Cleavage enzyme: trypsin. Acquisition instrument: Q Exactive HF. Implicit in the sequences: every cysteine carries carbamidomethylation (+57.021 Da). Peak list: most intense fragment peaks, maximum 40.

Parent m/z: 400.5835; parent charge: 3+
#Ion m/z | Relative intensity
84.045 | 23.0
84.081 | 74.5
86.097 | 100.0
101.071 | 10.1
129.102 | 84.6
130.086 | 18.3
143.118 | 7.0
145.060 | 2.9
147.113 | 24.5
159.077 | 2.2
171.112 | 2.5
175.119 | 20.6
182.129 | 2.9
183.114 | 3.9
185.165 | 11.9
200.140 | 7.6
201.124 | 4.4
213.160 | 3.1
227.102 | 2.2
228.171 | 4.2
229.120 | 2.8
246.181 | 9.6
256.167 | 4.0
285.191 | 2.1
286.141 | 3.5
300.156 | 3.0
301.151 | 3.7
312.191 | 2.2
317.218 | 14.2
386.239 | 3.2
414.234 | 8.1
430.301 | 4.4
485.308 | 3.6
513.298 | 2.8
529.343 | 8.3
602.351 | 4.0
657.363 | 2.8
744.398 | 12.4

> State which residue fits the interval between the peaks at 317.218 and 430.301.
Delta = 113.083; match: leucine or isoleucine (L/I) (residue mass 113.084).

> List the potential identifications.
{"VKVLGTGDIAVK": "99%"}

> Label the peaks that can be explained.
imm K-NH3 (84.081); imm L/I (86.097); y1-H2O (129.102); y1-NH3 (130.086); y1 (147.113); b2 (228.171); y2 (246.181); int(GDI) (286.141); int(DIA) (300.156); y3 (317.218); y4 (430.301); y6 (602.351)

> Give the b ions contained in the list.
b2.

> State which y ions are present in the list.
y1, y2, y3, y4 and y6.